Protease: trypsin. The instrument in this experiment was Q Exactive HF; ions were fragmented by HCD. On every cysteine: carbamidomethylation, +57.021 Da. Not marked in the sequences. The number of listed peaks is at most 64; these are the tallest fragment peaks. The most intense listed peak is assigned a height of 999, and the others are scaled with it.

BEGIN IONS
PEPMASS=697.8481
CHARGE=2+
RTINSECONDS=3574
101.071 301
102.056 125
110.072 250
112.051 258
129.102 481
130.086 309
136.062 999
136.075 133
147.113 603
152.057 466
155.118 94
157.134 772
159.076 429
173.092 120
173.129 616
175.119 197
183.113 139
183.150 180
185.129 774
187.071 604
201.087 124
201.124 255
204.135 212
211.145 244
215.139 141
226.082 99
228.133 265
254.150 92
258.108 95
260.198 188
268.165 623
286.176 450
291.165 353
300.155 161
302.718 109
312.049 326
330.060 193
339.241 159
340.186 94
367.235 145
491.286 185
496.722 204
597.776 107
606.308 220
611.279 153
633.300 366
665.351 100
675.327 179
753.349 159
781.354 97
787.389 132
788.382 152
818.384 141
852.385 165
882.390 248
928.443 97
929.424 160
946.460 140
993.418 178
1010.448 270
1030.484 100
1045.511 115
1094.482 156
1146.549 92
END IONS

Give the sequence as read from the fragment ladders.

In neutral form, the 2+ precursor at m/z 697.8481 has a mass of 1393.682 Da.

y series | from C-terminus | start H2O + H+ (19.018):
y1 147.113: +128.095 = K
y2 204.135: +57.022 = G
y3 291.165: +87.030 = S
y5 491.286: +200.121 = a gap (could be L/I + S, or T + V, in either order)
y6 606.308: +115.022 = D
y7 753.349: +147.041 = M(+15.99)
y8 882.390: +129.041 = E
y9 1010.448: +128.058 = Q
Subtract the last y ion from the whole peptide (MH+): 384.24 = unidentified residues

The b series is read from the N-terminus and starts from a proton (1.007):
b2 185.129: +184.122 = a gap (could be A + L/I, in either order)
b3 286.176: +101.047 = T

Joining the ladders at b 286.176 and y 1010.448: 99.07 = V

Reading, N- to C-terminus: [184.122]TVQEM(+15.99)D[200.121]SGK (unresolved stretches are given as masses).

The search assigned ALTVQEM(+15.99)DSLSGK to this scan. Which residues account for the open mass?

184.122: AL, 184.121 by calculation
200.121: SL, 200.116 by calculation
Whole peptide: calculated 1393.676 Da, measured 1393.682.

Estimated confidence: 99%
Fragment assignments:
mz,ion
101.071,Imm-Q
102.056,Imm-E
129.102,y1-H2O
130.086,y1-NH3
147.113,y1
157.134,a2
185.129,b2
204.135,y2
268.165,b3-H2O
286.176,b3
291.165,y3
367.235,b4-H2O
491.286,y5
496.722,y9-H2O 2+
606.308,y6
753.349,y7
882.390,y8
993.418,y9-NH3
1010.448,y9
1045.511,y10-CH4SO